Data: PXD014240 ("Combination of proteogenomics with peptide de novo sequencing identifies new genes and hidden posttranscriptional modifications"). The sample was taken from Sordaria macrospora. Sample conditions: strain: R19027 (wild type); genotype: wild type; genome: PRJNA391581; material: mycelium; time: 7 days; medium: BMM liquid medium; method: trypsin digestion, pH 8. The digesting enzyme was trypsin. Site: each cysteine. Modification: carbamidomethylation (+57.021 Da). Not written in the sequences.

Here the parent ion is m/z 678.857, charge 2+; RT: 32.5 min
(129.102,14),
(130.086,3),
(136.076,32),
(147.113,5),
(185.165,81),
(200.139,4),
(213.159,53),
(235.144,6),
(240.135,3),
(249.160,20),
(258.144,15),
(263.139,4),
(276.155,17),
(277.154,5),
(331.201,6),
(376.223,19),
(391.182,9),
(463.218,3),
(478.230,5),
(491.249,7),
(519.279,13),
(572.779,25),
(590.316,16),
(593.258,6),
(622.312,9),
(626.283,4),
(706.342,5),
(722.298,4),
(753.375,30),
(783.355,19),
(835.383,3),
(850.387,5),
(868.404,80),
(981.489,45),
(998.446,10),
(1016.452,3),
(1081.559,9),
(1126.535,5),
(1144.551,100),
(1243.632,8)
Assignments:
y1+ +K: 147.11
y2+ +E: 276.16
y3+ +D: 391.18
y4+ +K: 519.28
y5+ +A: 590.32
y6+ +Y: 753.38
y7+ +D: 868.40
y8+ +L: 981.49
y8++: 491.25
y9+ +Y: 1144.55
y9++: 572.78
y10+ +V: 1243.63
y10++: 622.31
b2+ +IV: 213.16
b3+ +Y: 376.22
b9+: 1081.56
y1-H2O+: 129.10
y1-NH3+: 130.09
y2-H2O+: 258.14
y7-H2O+: 850.39
y9-H2O+: 1126.54
a2+: 185.17
int AK: 200.14
int VY-CO: 235.14
int YL-CO: 249.16
int VY: 263.14
int YL: 277.15
int LDYA: 463.22
int DYAK: 478.23
imm(Y): 136.08
ID: IVYLDYAKDEK [confident]
Molecular formula: C63H97N13O20 | Calculated monoisotopic mass: 1355.6973 Da | Matched intensity: 91% | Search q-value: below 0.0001